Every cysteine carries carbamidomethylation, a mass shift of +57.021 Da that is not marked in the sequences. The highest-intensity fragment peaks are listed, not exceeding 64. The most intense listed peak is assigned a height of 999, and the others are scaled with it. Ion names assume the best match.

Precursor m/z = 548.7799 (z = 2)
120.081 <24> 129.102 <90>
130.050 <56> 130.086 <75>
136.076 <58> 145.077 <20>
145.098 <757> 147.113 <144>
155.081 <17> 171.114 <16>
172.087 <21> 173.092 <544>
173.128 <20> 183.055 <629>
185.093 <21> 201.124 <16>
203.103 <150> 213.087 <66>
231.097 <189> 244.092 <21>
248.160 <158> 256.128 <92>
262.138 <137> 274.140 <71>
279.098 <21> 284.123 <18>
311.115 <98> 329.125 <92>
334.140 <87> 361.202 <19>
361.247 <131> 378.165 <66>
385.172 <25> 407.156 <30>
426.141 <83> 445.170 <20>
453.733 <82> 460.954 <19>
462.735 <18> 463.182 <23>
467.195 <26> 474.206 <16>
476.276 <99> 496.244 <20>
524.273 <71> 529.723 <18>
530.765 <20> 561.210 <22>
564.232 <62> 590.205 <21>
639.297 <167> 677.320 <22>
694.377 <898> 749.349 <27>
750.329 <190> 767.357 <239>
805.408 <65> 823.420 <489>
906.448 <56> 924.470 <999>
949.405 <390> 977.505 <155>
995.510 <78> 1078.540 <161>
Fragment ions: 147.113 = y(1) +K | 248.160 = y(2) +T | 361.247 = y(3) +L | 476.276 = y(4) +D | 694.377 = y(6) +FA | 823.420 = y(7) +E | 924.470 = y(8) +T | 462.735 = y(8)²⁺ | 995.510 = y(9) +A | 173.092 = b(2) +TA | 274.140 = b(3) +T | 129.102 = y(1)-H2O | 130.086 = y(1)-NH3 | 805.408 = y(7)-H2O | 906.448 = y(8)-H2O | 453.733 = y(8)-H2O²⁺ | 977.505 = y(9)-H2O | 155.081 = b(2)-H2O | 256.128 = b(3)-H2O | 385.172 = b(4)-H2O | 145.098 = a(2) | 203.103 = internal-TE-CO | 213.087 = internal-TE-H2O | 231.097 = internal-TE | 334.140 = internal-FAD | 378.165 = internal-TEF | 463.182 = internal-EFAD | 120.081 = immonium F
Proposed sequence: TATEFADLTK 0.99
Precursor error: +0.4 ppm | Cleavages seen: 8 of 9 | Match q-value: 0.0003 | Species: Trichoplusia ni | Neutral mass: 1095.545 Da

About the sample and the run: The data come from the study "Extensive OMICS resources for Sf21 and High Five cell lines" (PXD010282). Species in the dataset: Spodoptera frugiperda and Trichoplusia ni. Sample details: strain: High Five; material: cells; extract: tryptic peptides, high pH reversed-phase prefractionated; method: MaxQuant Andromeda peak list, HCD FTMS. For digestion, trypsin was used. Charge deconvolution was applied to those fragments whose charge was readable.